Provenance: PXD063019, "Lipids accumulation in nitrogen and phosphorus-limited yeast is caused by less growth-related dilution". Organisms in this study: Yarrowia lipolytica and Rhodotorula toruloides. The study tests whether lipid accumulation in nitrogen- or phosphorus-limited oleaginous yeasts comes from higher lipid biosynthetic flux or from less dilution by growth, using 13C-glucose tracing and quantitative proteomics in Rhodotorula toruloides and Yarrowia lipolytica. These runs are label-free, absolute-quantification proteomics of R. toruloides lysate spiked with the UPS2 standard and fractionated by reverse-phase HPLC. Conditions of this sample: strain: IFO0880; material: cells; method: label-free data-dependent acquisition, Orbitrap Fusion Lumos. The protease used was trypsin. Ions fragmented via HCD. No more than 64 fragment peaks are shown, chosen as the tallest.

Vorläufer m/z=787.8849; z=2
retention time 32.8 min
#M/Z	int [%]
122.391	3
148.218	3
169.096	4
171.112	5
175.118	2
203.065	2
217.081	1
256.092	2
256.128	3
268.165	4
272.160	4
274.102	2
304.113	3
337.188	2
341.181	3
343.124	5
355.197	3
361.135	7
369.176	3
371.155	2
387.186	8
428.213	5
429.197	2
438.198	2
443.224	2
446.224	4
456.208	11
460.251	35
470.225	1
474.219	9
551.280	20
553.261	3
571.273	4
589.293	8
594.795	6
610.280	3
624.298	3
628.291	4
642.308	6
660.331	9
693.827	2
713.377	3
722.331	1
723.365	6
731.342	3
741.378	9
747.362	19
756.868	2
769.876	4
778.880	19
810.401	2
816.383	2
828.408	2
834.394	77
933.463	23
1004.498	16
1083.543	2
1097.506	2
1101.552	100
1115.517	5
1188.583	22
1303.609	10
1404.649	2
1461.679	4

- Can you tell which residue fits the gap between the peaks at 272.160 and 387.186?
  For a gap of 115.026, the match is aspartate (D), with residue mass 115.027.

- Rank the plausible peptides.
  IGTDSPAVSSAEPSTR
Confidence: 99%

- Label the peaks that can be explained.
  1101.552 -> y11 | 834.394 -> y8 | 460.251 -> y4 | 933.463 -> y9 | 1188.583 -> y12 | 551.280 -> y11^2 | 778.880 -> prec-18^2 | 747.362 -> y7 | 1004.498 -> y10 | 456.208 -> b5-18 | 1303.609 -> y13 | 741.378 -> b8 | 660.331 -> y6 | 474.219 -> b5 | 387.186 -> b4 | 589.293 -> y5 | 361.135 -> internal-GTDS | 723.365 -> b8-18 | 594.795 -> y12^2 | 642.308 -> b7 | 171.112 -> b2 | 1115.517 -> b12 | 446.224 -> a5 | 1461.679 -> y15 | 169.096 -> internal-PA | 268.165 -> internal-PAV | 571.273 -> b6 | 272.160 -> b3 | 369.176 -> b4-18 | 355.197 -> internal-SPAV | 624.298 -> b7-18 | 731.342 -> y15^2 | 713.377 -> a8 | 553.261 -> b6-18 | 256.128 -> internal-SPA | 304.113 -> internal-TDS | 1097.506 -> b12-18 | 1404.649 -> y14 | 693.827 -> y14-18^2 | 443.224 -> y4-17 | 1083.543 -> y11-18 | 256.092 -> internal-GTD-18 | 810.401 -> b9-18 | 175.118 -> y1 | 828.408 -> b9 | 816.383 -> y8-18 | 371.155 -> internal-DSPA | 203.065 -> internal-DS | 274.102 -> internal-GTD | 722.331 -> y15-18^2 | 217.081 -> internal-TD

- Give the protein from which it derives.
  FGENESH: predicted gene_12.17 protein (FGENESH: predicted gene_12.17, A0A0K3CS42, Rhodotorula toruloides), residues 240 to 255.